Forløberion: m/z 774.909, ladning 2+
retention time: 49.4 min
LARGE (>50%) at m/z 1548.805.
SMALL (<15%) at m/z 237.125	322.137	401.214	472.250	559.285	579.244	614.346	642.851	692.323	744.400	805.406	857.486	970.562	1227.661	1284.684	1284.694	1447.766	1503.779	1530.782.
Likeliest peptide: TYGEQLLK[Carbamidomethyl]SAPER
Chance of being right: 0.90
Formula: C67H109N19O23 | Intensity explained: 93% | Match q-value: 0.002 | Protein: Internal (Core) protein (A0A6M4B765) | Order not shown by the fragments: E4-Q5, P11-R13
Annotated peaks: y3 (401.214), y4 (472.250), y5 (559.285), y6 (744.400), y7 (857.486), y8 (970.562), y10 (1227.661), y10(2+) (614.346), y11 (1284.694), y11(2+) (642.851), y12 (1447.766), b3 (322.137), b5 (579.244), b6 (692.323), b7 (805.406), a2 (237.125), parent (1548.805)

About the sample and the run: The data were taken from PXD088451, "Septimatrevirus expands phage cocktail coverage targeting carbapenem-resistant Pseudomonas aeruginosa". The protease used was trypsin. For these measurements the instrument was timsTOF HT.